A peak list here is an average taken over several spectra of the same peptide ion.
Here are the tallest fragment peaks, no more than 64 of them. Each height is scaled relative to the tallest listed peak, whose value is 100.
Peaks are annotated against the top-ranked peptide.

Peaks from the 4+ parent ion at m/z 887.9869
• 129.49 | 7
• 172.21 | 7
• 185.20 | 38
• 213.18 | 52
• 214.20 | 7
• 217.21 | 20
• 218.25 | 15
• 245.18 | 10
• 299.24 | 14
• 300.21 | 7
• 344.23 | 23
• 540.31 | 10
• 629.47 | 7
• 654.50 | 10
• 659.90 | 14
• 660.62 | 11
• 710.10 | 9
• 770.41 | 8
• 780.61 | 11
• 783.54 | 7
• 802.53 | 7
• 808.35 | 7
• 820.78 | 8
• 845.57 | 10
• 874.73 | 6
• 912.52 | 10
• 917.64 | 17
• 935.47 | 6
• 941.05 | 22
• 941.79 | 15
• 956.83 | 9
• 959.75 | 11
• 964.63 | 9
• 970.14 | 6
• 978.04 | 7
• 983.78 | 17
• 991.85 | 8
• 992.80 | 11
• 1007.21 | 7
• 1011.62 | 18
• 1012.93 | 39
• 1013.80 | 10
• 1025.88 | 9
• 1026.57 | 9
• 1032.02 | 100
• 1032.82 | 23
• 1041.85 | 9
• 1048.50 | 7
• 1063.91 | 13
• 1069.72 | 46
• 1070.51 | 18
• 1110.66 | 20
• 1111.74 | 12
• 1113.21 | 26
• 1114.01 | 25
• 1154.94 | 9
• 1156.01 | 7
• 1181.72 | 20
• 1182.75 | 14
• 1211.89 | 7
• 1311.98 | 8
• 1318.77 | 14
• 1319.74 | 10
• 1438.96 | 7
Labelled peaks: 185.20 a2; 213.18 b2; 218.25 y2; 344.23 b3; 629.47 y18^3; 654.50 y6; 659.90 y12^2; 770.41 y22^3; 780.61 y15^2; 874.73 y25^3; 912.52 y8; 941.05 y27^3; 983.78 y28^3; 1011.62 y9; 1012.93 y29^3; 1032.02 y30^3; 1048.50 y20^2; 1069.72 y31^3; 1110.66 y10; 1111.74 y10 iso1; 1113.21 y32^3; 1154.94 y22^2; 1181.72 y11; 1182.75 y11 iso1; 1318.77 y12; 1319.74 y12 iso1
Sequences that fit:
1) VLMLGSQAQTVIGRPILPDAAVHAVVEEHALDAK, probability 0.99
Modified residues: none; Calculated monoisotopic mass: 3547.9185 Da; Bond coverage: 18 of 33

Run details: The analysed material came from Zea mays. For these spectra the fragmentation method was HCD. Fragment tolerance: 0.5 m/z.